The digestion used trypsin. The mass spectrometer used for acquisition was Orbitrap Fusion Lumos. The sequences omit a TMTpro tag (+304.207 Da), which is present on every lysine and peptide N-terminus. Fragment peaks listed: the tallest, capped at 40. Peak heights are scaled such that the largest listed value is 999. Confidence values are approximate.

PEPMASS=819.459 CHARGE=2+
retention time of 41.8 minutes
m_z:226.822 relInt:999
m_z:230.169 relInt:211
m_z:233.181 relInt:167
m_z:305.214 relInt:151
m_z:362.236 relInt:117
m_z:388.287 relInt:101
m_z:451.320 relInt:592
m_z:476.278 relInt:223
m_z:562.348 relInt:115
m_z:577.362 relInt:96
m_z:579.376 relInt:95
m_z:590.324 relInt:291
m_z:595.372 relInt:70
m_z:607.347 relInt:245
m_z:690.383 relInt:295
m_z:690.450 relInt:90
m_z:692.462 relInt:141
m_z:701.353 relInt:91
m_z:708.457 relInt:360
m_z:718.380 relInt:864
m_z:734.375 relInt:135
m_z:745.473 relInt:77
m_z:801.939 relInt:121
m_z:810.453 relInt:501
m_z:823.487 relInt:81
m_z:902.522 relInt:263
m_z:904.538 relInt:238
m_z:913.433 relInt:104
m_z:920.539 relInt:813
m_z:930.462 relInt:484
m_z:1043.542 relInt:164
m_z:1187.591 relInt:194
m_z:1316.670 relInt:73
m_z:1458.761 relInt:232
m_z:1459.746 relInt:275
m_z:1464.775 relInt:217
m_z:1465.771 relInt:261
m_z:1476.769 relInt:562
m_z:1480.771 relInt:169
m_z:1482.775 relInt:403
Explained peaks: nothing assigned
Best candidate: unidentified
Observed mass: 1636.903 Da